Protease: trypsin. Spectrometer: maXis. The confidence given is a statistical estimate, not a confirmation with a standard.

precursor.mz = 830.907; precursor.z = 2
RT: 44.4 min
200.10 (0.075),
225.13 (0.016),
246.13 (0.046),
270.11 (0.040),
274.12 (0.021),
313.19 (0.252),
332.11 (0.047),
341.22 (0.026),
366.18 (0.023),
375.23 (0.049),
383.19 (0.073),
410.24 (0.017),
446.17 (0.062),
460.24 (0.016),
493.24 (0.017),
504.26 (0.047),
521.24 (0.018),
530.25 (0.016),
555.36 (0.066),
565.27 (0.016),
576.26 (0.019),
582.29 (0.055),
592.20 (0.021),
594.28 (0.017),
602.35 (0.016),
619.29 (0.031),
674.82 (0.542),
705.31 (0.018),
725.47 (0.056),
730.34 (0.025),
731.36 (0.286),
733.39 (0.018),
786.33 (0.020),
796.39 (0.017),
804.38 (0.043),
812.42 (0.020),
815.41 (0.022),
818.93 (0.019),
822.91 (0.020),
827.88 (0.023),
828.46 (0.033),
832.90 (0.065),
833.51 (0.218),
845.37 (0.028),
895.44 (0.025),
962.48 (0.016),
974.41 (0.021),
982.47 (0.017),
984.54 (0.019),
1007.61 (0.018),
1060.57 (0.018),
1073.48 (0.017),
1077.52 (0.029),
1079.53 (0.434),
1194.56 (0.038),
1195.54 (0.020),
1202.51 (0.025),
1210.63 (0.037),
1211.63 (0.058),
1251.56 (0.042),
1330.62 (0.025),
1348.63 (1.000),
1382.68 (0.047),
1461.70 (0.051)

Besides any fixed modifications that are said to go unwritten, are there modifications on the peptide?
No reportable modification.

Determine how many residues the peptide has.
A total of 15 residues.

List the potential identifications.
{"AQLPGDPSYIDEVEK": "99%"}

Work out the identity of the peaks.
y3 +VEK = 375.23; y4 +E = 504.26; y5 +D = 619.29; y7 +YI = 895.44; y8 +S = 982.47; y9 +P = 1079.53; y10 +D = 1194.56; y11 +G = 1251.56; y12 +P = 1348.63; y12^2+ = 674.82; y13 +L = 1461.70; y13^2+ = 731.36; b2 +AQ = 200.10; b3 +L = 313.19; b4 +P = 410.24; b6 +GD = 582.29; y12-18 = 1330.62; b6-17 = 565.27; int(PGD) = 270.11; int(LPGD) = 383.19; int(PSYID) = 576.26; int(PSYIDE) = 705.31

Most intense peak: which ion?
The identity of the m/z 1348.63 peak is y12: the last 12 residues (PGDPSYIDEVEK), charge 1+.

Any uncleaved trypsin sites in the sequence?
Missed cleavages: none.

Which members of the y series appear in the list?
y3, y4, y5, y7, y8, y9, y10, y11, y12 and y13.